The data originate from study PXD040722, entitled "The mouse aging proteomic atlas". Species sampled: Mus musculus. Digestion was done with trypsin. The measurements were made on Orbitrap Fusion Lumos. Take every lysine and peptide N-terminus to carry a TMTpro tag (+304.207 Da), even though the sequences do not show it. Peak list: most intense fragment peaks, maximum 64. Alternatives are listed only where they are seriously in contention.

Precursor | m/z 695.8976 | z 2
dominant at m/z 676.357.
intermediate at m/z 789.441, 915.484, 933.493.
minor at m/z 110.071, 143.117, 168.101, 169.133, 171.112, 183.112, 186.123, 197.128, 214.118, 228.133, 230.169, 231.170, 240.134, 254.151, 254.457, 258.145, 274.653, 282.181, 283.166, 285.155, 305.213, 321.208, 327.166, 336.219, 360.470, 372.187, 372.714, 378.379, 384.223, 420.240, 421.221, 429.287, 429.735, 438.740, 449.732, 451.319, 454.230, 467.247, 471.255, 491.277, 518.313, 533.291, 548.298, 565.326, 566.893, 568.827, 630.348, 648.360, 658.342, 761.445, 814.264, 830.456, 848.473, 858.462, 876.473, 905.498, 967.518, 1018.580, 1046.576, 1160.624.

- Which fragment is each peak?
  {"231.170": "y2", "420.240": "b1", "491.277": "b2", "548.298": "b3", "676.357": "b4", "789.441": "b5", "876.473": "b6", "933.493": "b7", "1046.576": "b8", "1160.624": "b9", "658.342": "b4-H2O", "858.462": "b6-H2O", "915.484": "b7-H2O", "648.360": "a4", "761.445": "a5", "848.473": "a6", "905.498": "a7", "1018.580": "a8", "143.117": "internal GL-CO", "171.112": "internal GL", "186.123": "internal NV-CO", "214.118": "internal NV", "228.133": "internal LN", "240.134": "internal ISG-H2O", "258.145": "internal ISG", "285.155": "internal GLN", "372.187": "internal SGLN", "384.223": "internal GLNV", "305.213": "tag ion"}

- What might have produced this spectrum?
  1. DAGQISGLNVL (prob. 99%)

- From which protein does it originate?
  Stress-70 protein, mitochondrial (Hspa9, P38647), residues 207 to 217.

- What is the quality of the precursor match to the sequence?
  The theoretical value, m/z 695.8967, yields a relative error of +1.3 ppm.

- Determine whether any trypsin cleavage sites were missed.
  Zero missed sites.